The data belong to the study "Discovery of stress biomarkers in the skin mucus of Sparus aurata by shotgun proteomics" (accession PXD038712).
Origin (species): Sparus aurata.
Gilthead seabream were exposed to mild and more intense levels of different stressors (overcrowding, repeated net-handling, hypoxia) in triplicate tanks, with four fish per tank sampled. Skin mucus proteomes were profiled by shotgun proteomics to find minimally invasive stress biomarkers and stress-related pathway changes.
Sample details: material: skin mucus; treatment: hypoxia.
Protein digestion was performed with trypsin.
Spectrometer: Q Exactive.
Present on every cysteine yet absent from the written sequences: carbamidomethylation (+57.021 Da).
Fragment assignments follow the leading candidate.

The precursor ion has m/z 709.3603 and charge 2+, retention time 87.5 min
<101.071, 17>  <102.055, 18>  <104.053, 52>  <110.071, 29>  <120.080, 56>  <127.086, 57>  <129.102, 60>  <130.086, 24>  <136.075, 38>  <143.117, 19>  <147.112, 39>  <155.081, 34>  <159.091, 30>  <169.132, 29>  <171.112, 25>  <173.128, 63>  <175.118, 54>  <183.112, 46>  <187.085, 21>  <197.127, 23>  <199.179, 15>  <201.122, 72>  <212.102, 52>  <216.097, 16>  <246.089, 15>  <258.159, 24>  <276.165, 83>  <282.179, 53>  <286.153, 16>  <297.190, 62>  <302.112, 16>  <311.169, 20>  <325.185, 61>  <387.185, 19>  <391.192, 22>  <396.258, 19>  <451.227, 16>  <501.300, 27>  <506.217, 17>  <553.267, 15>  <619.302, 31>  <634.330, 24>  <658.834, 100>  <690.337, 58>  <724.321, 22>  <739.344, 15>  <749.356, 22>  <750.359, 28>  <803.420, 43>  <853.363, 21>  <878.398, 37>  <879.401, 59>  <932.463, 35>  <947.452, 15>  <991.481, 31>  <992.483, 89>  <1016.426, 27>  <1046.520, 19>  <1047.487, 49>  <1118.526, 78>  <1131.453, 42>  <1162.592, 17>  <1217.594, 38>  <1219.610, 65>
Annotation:
ion	m/z
y2	276.165
y10	1118.526
b2	201.122
a2	173.128
y6	690.337
y1	175.118
b3-H2O	282.179
y9	1047.487
b2-H2O	183.112
y7	803.420
y11	1217.594
y8	932.463
y5	619.302
y3	391.192
internal-TVAD	387.185
immonium E	102.055
y4	506.217
Rank 1: VTVADELALDDTR - 99%
Elemental formula: C59H100N16O24; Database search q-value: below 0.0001; Protein: Spliceosome associated factor 1, recruiter of U4/U6.U5 tri-snRNP (sart1, A0A671YAQ5); Neutral mass: 1416.706 Da
Apparently also in the isolation window: VPGGIIEDSCVLR [z=2] - b2 197.127, b4 311.169, y5 634.330, y6 749.356, y7 878.398, y8 991.481